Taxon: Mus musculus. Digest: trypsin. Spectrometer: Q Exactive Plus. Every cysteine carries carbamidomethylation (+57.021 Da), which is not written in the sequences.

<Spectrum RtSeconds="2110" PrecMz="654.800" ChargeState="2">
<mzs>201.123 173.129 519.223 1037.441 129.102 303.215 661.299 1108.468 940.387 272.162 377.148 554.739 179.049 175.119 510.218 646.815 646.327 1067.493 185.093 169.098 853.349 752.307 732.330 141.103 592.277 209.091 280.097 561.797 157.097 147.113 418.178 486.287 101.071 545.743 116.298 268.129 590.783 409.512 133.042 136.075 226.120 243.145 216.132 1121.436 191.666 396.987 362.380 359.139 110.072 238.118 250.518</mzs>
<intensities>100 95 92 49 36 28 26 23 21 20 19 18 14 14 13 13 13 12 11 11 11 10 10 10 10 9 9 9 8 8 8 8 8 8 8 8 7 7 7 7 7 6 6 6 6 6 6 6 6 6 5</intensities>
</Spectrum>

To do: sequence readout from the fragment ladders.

Taking the precursor at m/z 654.800 with its charge of 2+, we get a neutral mass of 1307.585 Da.

y series, reading in from the C-terminus, initial value water plus a proton (19.018):
y1 179.049: +160.031 = C(+57.02)
y2 280.097: +101.048 = T
y3 377.148: +97.051 = P
y5 592.277: +215.129 = a gap (could be K + S, in either order)
y6 752.307: +160.030 = C(+57.02)
y7 853.349: +101.042 = T
y8 940.387: +87.038 = S
y9 1037.441: +97.054 = P
y10 1108.468: +71.027 = A
Taking the last y ion from MH+ leaves 200.12 = a gap (could be L/I + S, or T + V, in either order)

b series, N-terminal end first, starting from the mass of a proton (1.007):
b2 201.123: +200.116 = a gap (could be L/I + S, or T + V, in either order)
b3 272.162: +71.039 = A

The steps fix [gap 200.116]APSTC[gap 215.129]PTC, where a mass stands for residues that they leave open.

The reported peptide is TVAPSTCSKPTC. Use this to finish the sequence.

200.116: TV, 200.116 by calculation
215.129: SK, 215.127 by calculation
The peptide's calculated mass is 1307.585 Da.

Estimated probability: 0.99
Ion assignments: 179.049: y1, 280.097: y2, 377.148: y3, 592.277: y5, 752.307: y6, 853.349: y7, 940.387: y8, 1037.441: y9, 519.223: y9^2+, 1108.468: y10, 554.739: y10^2+, 201.123: b2, 272.162: b3, 359.139: y3-18, 418.178: y7-18^2+, 510.218: y9-18^2+, 173.129: a2, 141.103: int(AP-28), 157.097: int(PS-28), 169.098: int(AP), 185.093: int(PS), 216.132: int(SK), 661.299: int(PSTCSK), 133.042: imm C(cam)